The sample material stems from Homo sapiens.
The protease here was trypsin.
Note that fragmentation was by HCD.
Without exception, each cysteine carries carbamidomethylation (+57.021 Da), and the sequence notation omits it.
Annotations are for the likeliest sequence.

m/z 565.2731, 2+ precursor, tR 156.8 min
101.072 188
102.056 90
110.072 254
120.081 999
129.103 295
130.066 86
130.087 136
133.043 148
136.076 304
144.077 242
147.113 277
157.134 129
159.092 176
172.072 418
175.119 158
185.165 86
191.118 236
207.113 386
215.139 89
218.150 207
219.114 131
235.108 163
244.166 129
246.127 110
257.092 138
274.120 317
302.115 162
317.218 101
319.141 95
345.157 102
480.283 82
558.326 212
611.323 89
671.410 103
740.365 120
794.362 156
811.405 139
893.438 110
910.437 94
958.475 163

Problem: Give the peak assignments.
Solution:
y1 +K 147.113
y2 +A 218.150
y3 +V 317.218
y4 +Y 480.283
y5 +M 611.323
y6 +E 740.365
y7 +A 811.405
y8 +F 958.475
b1 +[Carbamyl]-Q 172.072
b2 +F 319.141
y1-H2O 129.103
y1-NH3 130.087
b2-NH3 302.115
a1 144.077
int FA-CO 191.118
int FA 219.114
imm. Q 101.072
imm. E 102.056
imm. F 120.081
imm. Y 136.076

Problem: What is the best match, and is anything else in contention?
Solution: [Carbamyl]-QFAEMYVAK
Assignment confidence: 99%

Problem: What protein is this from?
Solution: Elongation factor 2 (EEF2, P13639), residues 227 to 235.

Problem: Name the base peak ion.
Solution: The annotation at m/z 120.081 is imm. F, which stands for the immonium ion of phenylalanine.

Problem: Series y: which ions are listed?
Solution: y1, y2, y3, y4, y5, y6, y7 and y8.